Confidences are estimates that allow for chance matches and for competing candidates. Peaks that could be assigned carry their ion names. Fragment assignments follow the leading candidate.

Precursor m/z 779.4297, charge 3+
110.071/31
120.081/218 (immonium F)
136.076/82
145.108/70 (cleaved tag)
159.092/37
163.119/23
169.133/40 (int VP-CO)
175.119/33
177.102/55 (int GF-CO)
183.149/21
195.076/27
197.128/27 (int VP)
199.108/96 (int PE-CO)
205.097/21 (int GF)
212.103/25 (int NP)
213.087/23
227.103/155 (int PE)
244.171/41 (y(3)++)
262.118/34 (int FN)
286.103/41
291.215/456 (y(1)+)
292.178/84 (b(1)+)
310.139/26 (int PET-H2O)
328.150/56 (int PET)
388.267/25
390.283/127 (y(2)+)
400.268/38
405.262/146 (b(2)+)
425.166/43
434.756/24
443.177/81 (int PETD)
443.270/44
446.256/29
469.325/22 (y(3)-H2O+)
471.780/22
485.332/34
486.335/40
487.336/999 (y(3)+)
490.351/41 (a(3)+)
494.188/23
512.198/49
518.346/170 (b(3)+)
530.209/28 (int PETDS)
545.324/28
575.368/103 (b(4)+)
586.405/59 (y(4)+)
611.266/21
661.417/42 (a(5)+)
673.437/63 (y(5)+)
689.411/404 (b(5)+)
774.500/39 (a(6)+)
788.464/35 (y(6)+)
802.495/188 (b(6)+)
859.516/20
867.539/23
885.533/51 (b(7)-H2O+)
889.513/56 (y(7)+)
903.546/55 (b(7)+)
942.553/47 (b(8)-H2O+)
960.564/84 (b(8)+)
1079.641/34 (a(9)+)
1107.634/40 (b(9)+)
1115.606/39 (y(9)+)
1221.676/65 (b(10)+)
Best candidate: [iTRAQ4plex]-FLLGNLTGFNPETDSVPVK[iTRAQ4plex] 99%
Calculated monoisotopic mass: 2335.2667 Da | Mass error: +0.2 ppm | Explained intensity: 85% | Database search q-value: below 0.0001 | Taxon: Mus musculus | Precursor neutral mass: 2335.267 Da

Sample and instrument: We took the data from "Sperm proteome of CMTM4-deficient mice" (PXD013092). Taxonomy: Mus musculus. Sample conditions: material: sperm; itraq mix: Cmtm4 knockout and wild type. The digestion used trypsin. Instrument = Q Exactive.